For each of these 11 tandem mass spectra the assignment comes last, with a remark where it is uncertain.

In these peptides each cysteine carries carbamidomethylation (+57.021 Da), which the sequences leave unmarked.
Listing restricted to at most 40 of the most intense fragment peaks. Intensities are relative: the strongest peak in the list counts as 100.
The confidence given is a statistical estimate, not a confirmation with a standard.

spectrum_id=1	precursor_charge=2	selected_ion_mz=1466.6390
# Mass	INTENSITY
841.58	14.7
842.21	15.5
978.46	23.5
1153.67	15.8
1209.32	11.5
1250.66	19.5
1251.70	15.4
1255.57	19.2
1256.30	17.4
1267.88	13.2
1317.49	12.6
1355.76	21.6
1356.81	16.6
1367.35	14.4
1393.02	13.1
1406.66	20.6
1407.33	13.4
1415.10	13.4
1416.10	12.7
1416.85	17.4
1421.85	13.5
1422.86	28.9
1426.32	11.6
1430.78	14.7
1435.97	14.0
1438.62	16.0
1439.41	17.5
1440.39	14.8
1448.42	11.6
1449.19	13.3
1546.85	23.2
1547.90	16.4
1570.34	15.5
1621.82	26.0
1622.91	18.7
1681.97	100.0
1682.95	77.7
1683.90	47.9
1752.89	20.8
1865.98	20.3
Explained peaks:
y10	1153.67
y12	1355.76
y14	1621.82
y15	1752.89
y16	1865.98
b13-H2O	1430.78
y12 13C	1356.81
y14 13C	1622.91
Ranked matches:
1. GYSDTNAMQVIMHEAMHNYGLEHAGR | fairly high
Modifications: none | Chemical formula: C123H186N38O40S3 | Calculated mass: 2931.2851 Da | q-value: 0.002 | Observed mass: 2931.263 Da

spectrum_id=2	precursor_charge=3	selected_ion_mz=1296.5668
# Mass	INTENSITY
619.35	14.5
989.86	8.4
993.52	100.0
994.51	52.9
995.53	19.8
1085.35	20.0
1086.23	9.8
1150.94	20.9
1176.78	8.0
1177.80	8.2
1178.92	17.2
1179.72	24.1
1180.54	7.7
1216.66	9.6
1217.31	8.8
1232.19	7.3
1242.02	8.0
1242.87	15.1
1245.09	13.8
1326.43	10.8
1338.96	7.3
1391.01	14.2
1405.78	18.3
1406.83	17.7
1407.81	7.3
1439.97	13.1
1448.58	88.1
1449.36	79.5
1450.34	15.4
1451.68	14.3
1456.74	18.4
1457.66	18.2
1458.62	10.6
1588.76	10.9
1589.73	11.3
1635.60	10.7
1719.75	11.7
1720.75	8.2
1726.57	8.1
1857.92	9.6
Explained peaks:
y8	993.52
y12	1457.66
y13	1588.76
y14	1719.75
y21 2+	1242.02
y28 2+	1635.60
b5	619.35
b12	1405.78
b19 2+	1085.35
b20 2+	1150.94
b23 2+	1326.43
b24 2+	1391.01
b25 2+	1448.58
b30 2+	1726.57
y8 13C	994.51
b12 13C	1406.83
y12 13C	1458.62
y13 13C	1589.73
y14 13C	1720.75
Ranked matches:
1. RGEYIPPSYNLDWAANLAHMMGYEDPGCLEMMR | fairly high
Modifications: only the fixed ones | Chemical formula: C169H251N45O51S5 | Calculated mass: 3886.7034 Da | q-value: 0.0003 | Species: Chlamydomonas reinhardtii | Observed mass: 3886.679 Da

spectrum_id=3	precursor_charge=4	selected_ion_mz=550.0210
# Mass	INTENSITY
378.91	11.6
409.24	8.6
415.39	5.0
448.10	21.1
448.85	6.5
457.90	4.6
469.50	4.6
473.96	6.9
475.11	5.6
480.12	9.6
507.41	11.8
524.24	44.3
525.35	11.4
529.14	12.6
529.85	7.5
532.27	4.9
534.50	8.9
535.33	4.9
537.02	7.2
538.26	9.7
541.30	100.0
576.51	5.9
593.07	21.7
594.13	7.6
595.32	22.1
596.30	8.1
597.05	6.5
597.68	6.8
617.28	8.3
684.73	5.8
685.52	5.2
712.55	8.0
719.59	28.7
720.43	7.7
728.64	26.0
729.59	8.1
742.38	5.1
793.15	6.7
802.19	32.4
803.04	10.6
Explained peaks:
y3	409.24
y4	524.24
y5	595.32
y6	742.38
b7 2+	378.91
b11 2+	593.07
b14 2+	728.64
b15 2+	802.19
b14-H2O 2+	719.59
y4 13C	525.35
y5 13C	596.30
Ranked matches:
1. KKVASEIPDDTPSSFADFSR | fairly high
Modifications: none | Chemical formula: C96H149N25O34 | Calculated mass: 2196.0699 Da | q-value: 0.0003 | Species: Chlamydomonas reinhardtii | Observed mass: 2196.055 Da

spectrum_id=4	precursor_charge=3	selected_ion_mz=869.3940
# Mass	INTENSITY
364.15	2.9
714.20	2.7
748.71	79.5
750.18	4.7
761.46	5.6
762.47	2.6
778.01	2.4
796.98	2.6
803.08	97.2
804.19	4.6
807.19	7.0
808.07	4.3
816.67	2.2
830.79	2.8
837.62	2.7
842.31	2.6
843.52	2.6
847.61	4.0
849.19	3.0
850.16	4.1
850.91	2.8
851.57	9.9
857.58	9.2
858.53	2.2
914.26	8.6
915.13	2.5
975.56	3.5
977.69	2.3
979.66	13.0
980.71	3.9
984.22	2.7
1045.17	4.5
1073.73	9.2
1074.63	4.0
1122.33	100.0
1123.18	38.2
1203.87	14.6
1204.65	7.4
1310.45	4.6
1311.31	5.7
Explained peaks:
y14 2+	857.58
y16 2+	979.66
y17 2+	1045.17
y18 2+	1073.73
y19 3+	748.71
y20 2+	1203.87
y20 3+	803.08
b3	364.15
y15 2+ or y7	914.26
y9 or y19 2+	1122.33
Ranked matches:
1. AEYPGMMIVDYTLAHCVEDHVR | fairly high
Modifications: only the fixed ones | Chemical formula: C113H172N30O35S3 | Calculated mass: 2605.1764 Da | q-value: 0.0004 | Species: Chlamydomonas reinhardtii | Observed mass: 2605.160 Da

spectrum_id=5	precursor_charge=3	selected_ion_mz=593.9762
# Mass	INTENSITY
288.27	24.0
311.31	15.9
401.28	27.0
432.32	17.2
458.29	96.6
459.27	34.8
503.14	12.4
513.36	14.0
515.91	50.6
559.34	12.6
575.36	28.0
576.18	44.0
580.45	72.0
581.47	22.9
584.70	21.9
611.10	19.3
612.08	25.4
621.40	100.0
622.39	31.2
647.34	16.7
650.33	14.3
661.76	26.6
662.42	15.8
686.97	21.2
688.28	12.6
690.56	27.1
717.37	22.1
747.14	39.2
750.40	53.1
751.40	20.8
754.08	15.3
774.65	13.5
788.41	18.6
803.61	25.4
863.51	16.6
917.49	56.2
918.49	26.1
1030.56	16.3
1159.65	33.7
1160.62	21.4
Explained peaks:
y2	288.27
y12	1159.65
y12 2+	580.45
b6	621.40
b6 2+	311.31
b16 2+	747.14
b17 2+	803.61
a7	650.33
y3 or b4	401.28
b5 or y4	458.29
b14 2+ or y13 2+	661.76
y14 2+ or b15 2+	690.56
b6 13C	622.39
y12 13C	1160.62
Ranked matches:
1. VGIMGYGVM[Oxidation]GQAAAGLLR | low
Observed mass: 1778.907 Da

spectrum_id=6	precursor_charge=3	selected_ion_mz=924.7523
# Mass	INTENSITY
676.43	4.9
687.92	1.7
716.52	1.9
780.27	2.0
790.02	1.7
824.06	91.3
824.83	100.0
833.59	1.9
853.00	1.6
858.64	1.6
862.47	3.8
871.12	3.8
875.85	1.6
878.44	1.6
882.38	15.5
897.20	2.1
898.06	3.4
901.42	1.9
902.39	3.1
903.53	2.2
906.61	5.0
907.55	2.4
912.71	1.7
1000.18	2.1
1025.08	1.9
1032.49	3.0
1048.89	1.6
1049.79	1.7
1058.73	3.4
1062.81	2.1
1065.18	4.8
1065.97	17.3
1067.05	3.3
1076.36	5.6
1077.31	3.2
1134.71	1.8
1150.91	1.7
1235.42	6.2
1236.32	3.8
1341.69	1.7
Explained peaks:
y5	676.43
y6	862.47
y8	1032.49
b16 2+	871.12
y7-NH3	902.39
y14-H2O 2+ or y14-NH3 2+	824.83
y7-NH3 13C	903.53
Ranked matches:
1. KWSFDLGDGTSFGPNMIGWGNW[Oxidation]QR | fairly high
Modifications: oxidation on W22 | Chemical formula: C126H174N34O36S | Calculated mass: 2771.2551 Da | Species: Chlamydomonas reinhardtii | Observed mass: 2771.235 Da

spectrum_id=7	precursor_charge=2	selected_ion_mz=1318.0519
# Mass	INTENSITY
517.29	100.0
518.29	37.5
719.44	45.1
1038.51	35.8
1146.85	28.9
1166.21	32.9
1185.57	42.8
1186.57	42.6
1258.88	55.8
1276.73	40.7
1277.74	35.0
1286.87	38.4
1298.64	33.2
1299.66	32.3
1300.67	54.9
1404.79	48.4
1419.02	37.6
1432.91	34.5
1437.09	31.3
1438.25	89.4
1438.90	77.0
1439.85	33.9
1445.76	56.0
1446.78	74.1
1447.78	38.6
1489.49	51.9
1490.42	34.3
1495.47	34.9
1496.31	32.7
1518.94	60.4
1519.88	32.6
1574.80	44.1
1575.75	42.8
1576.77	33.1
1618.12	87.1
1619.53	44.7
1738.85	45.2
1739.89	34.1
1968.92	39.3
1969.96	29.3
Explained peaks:
y4	517.29
y8	1038.51
y9	1185.57
y10	1298.64
y11	1445.76
y12	1574.80
y4 13C	518.29
y10 13C	1299.66
y12 13C	1575.75
Ranked matches:
1. GATTSSYTEYEFLM[Oxidation]DENYPLCK | fairly high
Modifications: oxidation on M14 | Chemical formula: C115H167N25O42S2 | Calculated mass: 2634.1142 Da | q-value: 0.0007 | Species: Chlamydomonas reinhardtii | Observed mass: 2634.089 Da

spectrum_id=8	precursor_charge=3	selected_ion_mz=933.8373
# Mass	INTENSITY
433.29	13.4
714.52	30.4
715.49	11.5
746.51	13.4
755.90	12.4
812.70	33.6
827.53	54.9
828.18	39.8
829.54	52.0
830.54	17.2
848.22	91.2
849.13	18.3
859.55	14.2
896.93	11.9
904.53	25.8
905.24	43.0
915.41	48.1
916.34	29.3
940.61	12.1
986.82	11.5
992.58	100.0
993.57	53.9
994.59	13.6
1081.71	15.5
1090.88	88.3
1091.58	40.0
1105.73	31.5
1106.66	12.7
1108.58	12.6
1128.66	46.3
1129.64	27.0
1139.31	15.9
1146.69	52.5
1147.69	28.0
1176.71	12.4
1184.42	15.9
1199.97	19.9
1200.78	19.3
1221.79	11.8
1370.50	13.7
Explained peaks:
y4	433.29
y7	714.52
y8	829.54
y9	992.58
y10	1105.73
y11	1176.71
y16 2+	827.53
b7	746.51
b8	859.55
b11	1146.69
b15 2+	755.90
b16 2+	812.70
b17 2+	848.22
b18 2+	904.53
b23 2+	1184.42
b11-H2O	1128.66
y7 13C	715.49
y8 13C	830.54
y9 13C	993.57
y10 13C	1106.66
b11-H2O 13C	1129.64
b11 13C	1147.69
Ranked matches:
1. LADSPYVLSSIPPVALALYDPALSAQK | fairly high
Modifications: none | Chemical formula: C130H207N29O39 | Calculated mass: 2798.5106 Da | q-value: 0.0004 | Species: Chlamydomonas reinhardtii | Observed mass: 2798.490 Da

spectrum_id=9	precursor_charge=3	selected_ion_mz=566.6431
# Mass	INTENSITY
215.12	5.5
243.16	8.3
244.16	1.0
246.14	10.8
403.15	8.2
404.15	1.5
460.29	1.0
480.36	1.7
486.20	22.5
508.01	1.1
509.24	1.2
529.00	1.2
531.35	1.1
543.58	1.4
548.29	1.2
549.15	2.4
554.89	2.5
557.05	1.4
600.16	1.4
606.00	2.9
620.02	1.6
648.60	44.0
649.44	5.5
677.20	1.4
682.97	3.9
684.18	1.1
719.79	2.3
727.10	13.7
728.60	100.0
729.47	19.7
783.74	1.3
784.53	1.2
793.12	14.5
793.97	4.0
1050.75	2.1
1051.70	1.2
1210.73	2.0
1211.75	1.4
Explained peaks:
y2	246.14
y12 2+	648.60
y13 2+	728.60
y13 3+	486.20
y14 2+	793.12
b2	243.16
b3	403.15
b13 2+	727.10
a2	215.12
b3 13C	404.15
Ranked matches:
1. IECPLALVDKVVDAR | high
Modifications: only the fixed ones | Chemical formula: C74H128N20O23S | Calculated mass: 1696.9182 Da | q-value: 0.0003 | Species: Chlamydomonas reinhardtii | Observed mass: 1696.907 Da

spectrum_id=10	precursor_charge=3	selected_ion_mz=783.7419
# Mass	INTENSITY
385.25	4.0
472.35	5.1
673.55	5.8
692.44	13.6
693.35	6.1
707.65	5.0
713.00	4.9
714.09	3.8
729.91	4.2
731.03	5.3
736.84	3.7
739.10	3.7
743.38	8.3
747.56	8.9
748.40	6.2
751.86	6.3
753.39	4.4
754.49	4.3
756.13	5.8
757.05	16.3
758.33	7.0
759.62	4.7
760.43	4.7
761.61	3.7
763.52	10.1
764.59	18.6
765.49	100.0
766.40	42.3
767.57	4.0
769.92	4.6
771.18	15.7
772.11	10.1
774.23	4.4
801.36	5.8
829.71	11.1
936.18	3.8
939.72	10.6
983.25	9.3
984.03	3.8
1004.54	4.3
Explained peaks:
y3	385.25
y4	472.35
y6	692.44
y7	763.52
y9	1004.54
b13 2+	673.55
b14 2+	729.91
b16 2+	829.71
b18 2+	939.72
b19 2+	983.25
y6 13C	693.35
Ranked matches:
1. VEAFPGKTDGMLVIQAGYSPLR | fairly high
Modifications: none | Chemical formula: C106H169N27O31S | Calculated mass: 2348.2199 Da | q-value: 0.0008 | Species: Chlamydomonas reinhardtii | Observed mass: 2348.204 Da

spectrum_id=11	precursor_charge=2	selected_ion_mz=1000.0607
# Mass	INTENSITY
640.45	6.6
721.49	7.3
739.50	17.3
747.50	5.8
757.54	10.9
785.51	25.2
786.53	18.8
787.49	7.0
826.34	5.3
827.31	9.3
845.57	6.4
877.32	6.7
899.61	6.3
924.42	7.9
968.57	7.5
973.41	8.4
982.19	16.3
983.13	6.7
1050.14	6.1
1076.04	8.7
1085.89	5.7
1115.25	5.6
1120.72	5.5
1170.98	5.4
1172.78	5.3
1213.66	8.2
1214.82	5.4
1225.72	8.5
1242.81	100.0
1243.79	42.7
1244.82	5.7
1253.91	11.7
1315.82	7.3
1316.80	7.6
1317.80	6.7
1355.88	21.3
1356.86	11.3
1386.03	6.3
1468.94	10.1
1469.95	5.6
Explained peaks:
y12	1242.81
y13	1355.88
y14	1468.94
b8	757.54
b10	968.57
b12	1172.78
y12-NH3	1225.72
b8-H2O	739.50
y12 13C	1243.79
y13 13C	1356.86
Ranked matches:
1. VSGTSVLLPNGM[Oxidation]VLLINGAK | fairly high
Modifications: oxidation on M12 | Chemical formula: C88H155N23O27S | Calculated mass: 1998.1183 Da | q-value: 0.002 | Observed mass: 1998.107 Da

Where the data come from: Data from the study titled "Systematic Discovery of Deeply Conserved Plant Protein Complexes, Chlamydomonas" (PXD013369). Source species: Chlamydomonas reinhardtii. Sample details: run type: fraction series; strain: UTEX 2337 (cell wall-less); material: whole cells; extract: nuclear extract (CelLytic PN kit); method: size exclusion fractionation (BioSep-SEC-s4000), Orbitrap Fusion; fraction: 34. The protein sample was treated with trypsin for digestion. Fragment masses are of low resolution, good to about 0.5 m/z.